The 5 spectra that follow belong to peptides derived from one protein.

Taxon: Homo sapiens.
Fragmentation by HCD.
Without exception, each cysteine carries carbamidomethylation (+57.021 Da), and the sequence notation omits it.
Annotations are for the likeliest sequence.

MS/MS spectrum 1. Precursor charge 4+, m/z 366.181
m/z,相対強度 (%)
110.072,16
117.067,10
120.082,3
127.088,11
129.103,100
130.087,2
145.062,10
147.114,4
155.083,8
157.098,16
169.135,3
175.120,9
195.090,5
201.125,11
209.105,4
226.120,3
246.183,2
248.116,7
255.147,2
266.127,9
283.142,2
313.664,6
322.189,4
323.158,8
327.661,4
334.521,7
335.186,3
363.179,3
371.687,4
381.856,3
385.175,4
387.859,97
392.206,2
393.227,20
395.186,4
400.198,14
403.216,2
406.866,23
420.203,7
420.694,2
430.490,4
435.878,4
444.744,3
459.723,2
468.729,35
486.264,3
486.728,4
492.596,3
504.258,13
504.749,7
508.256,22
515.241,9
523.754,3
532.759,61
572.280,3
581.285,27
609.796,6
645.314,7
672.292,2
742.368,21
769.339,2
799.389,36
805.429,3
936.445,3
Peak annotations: {"175.120": "y1 +R", "322.189": "y2 +F", "393.227": "y3 +A", "508.256": "y4 +D", "645.314": "y5 +H", "323.158": "y5++", "742.368": "y6 +P", "371.687": "y6++", "799.389": "y7 +G", "400.198": "y7++", "936.445": "y8 +H", "468.729": "y8++", "532.759": "y10++ +GA", "581.285": "y11++ +P", "387.859": "y11+++", "609.796": "y12++ +G", "406.866": "y12+++", "435.878": "y13+++ +S", "157.098": "b2 +GV", "363.179": "y6-NH3++", "459.723": "y8-H2O++", "523.754": "y10-H2O++", "572.280": "y11-H2O++", "226.120": "b3-H2O", "283.142": "b4-H2O", "129.103": "a2", "117.067": "internal-SG-CO", "127.088": "internal-GP-CO", "145.062": "internal-SG", "155.083": "internal-GP", "195.090": "internal-HG", "209.105": "internal-AH", "266.127": "internal-GAH", "420.203": "internal-PGAHG", "110.072": "immonium H", "120.082": "immonium F"}
Candidate sequences: {"GVSGPGAHGPHDAFR": "very high, 99%"}

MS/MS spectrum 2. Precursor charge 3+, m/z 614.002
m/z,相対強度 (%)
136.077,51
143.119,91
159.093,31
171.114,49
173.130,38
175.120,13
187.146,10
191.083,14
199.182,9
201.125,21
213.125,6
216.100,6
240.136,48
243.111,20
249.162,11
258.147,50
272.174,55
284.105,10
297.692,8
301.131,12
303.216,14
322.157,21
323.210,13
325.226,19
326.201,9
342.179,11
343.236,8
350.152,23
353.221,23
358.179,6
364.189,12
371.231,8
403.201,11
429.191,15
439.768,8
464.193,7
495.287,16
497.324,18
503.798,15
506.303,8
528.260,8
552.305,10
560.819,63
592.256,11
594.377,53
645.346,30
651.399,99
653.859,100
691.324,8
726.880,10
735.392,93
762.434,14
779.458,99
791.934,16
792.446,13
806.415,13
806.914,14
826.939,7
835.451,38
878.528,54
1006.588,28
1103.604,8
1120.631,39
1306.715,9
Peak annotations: {"175.120": "y1 +R", "272.174": "y2 +P", "497.324": "y4 +PK", "249.162": "y4++", "594.377": "y5 +P", "297.692": "y5++", "651.399": "y6 +G", "326.201": "y6++", "779.458": "y7 +Q", "878.528": "y8 +V", "439.768": "y8++", "1006.588": "y9 +Q", "503.798": "y9++", "1120.631": "y10 +N", "560.819": "y10++", "1306.715": "y11 +W", "653.859": "y11++", "735.392": "y12++ +Y", "791.934": "y13++ +L", "835.451": "y14++ +S", "171.114": "b2 +GL", "258.147": "b3 +S", "371.231": "b4 +L", "762.434": "y7-NH3", "495.287": "y9-NH3++", "1103.604": "y10-NH3", "552.305": "y10-NH3++", "645.346": "y11-NH3++", "726.880": "y12-NH3++", "826.939": "y14-NH3++", "240.136": "b3-H2O", "353.221": "b4-H2O", "143.119": "a2", "343.236": "a4", "173.130": "internal-LS-CO", "201.125": "internal-LS", "243.111": "internal-NQ", "301.131": "internal-WN", "322.157": "internal-YW-CO", "323.210": "internal-PPK", "342.179": "internal-NQV", "350.152": "internal-YW", "364.189": "internal-SLY", "429.191": "internal-WNQ", "464.193": "internal-YWN", "528.260": "internal-WNQV", "592.256": "internal-YWNQ", "136.077": "immonium Y", "159.093": "immonium W"}
Candidate sequences: {"GLSLYWNQVQGPPKPR": "very high, 99%"}

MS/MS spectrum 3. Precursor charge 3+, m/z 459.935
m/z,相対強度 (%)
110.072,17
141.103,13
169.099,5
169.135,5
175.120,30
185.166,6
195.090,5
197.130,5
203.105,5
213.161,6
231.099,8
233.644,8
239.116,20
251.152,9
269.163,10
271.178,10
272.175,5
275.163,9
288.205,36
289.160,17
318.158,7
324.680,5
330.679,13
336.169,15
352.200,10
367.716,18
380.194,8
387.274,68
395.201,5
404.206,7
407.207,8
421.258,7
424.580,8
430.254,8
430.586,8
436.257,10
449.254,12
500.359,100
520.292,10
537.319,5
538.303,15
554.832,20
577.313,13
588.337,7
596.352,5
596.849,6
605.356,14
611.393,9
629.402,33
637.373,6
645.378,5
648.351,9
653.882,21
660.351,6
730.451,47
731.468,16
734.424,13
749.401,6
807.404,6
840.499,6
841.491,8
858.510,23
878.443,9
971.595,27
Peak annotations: {"175.120": "y1 +R", "288.205": "y2 +L", "387.274": "y3 +V", "500.359": "y4 +L", "629.402": "y5 +E", "730.451": "y6 +T", "858.510": "y7 +Q", "971.595": "y8 +L", "554.832": "y9++ +H", "605.356": "y10++ +T", "653.882": "y11++ +P", "436.257": "y11+++", "169.099": "b2 +AP", "407.207": "b4 +TH", "520.292": "b5 +L", "648.351": "b6 +Q", "324.680": "b6++", "749.401": "b7 +T", "878.443": "b8 +E", "271.178": "y2-NH3", "611.393": "y5-H2O", "840.499": "y7-H2O", "841.491": "y7-NH3", "596.352": "y10-H2O++", "596.849": "y10-NH3++", "141.103": "a2", "185.166": "internal-LV-CO", "203.105": "internal-TE-CO", "213.161": "internal-LV", "231.099": "internal-TE", "239.116": "internal-TH", "251.152": "internal-HL", "318.158": "internal-PTH-H2O", "336.169": "internal-PTH", "352.200": "internal-THL", "449.254": "internal-PTHL", "577.313": "internal-PTHLQ", "110.072": "immonium H"}
Candidate sequences: {"APTHLQTELVLR": "very high, 99%"}

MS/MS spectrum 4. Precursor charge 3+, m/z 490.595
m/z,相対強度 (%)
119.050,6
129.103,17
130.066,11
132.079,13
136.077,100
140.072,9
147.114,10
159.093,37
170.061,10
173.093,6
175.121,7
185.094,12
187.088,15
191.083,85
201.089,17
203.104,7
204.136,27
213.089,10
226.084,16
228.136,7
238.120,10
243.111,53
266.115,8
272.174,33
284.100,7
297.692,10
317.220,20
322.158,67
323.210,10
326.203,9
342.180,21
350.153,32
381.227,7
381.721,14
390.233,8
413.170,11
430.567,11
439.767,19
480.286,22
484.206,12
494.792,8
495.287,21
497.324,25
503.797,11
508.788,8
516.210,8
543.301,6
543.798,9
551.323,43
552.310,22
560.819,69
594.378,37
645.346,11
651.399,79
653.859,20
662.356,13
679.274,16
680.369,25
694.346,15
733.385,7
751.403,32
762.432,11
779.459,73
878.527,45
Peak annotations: {"175.121": "y1 +R", "272.174": "y2 +P", "497.324": "y4 +PK", "594.378": "y5 +P", "297.692": "y5++", "651.399": "y6 +G", "326.203": "y6++", "779.459": "y7 +Q", "390.233": "y7++", "878.527": "y8 +V", "439.767": "y8++", "503.797": "y9++ +Q", "560.819": "y10++ +N", "653.859": "y11++ +W", "350.153": "b2 +YW", "762.432": "y7-NH3", "381.721": "y7-NH3++", "495.287": "y9-NH3++", "552.310": "y10-NH3++", "645.346": "y11-NH3++", "322.158": "a2", "228.136": "internal-QV", "243.111": "internal-NQ", "323.210": "internal-PPK", "342.180": "internal-NQV", "136.077": "immonium Y", "159.093": "immonium W"}
Candidate sequences: {"YWNQVQGPPKPR": "very high, 99%"}

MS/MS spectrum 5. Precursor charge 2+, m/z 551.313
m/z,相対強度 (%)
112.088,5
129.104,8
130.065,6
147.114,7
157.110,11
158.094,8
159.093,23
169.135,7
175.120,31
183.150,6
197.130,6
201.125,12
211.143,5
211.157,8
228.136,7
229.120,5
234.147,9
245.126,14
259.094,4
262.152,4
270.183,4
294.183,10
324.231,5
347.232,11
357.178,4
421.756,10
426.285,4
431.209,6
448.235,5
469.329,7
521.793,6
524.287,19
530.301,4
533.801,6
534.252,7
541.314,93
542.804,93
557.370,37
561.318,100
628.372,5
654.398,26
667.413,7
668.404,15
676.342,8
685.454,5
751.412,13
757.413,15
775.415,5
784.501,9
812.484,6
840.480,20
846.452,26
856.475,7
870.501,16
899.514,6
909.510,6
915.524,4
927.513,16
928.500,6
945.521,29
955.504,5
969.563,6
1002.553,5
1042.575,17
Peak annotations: {"175.120": "y1 +R", "262.152": "y2 +S", "448.235": "y3 +W", "561.318": "y4 +L", "676.342": "y5 +D", "775.415": "y6 +V", "846.452": "y7 +A", "945.521": "y8 +V", "426.285": "b4", "541.314": "b5 +D", "654.398": "b6 +L", "840.480": "b7 +W", "927.513": "b8 +S", "157.110": "y1-H2O", "158.094": "y1-NH3", "245.126": "y2-NH3", "431.209": "y3-NH3", "928.500": "y8-NH3", "524.287": "b5-NH3", "812.484": "a7", "899.514": "a8", "542.804": "precursor-NH3++", "201.125": "internal-DL-CO", "229.120": "internal-DL", "270.183": "internal-VAV", "112.088": "immonium R-NH3", "159.093": "immonium W"}
Candidate sequences: {"RVAVDLWSR": "very high, 99%"}

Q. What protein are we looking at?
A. Interleukin-17 receptor C (IL17RC, Q8NAC3).

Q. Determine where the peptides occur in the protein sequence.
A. APTHLQTELVLR (133-144), GLSLYWNQVQGPPKPR (305-320), YWNQVQGPPKPR (309-320), RVAVDLWSR (614-622), GVSGPGAHGPHDAFR (667-681).

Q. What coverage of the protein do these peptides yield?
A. Of the 791 residues in the protein, the peptides cover 52, or 7%.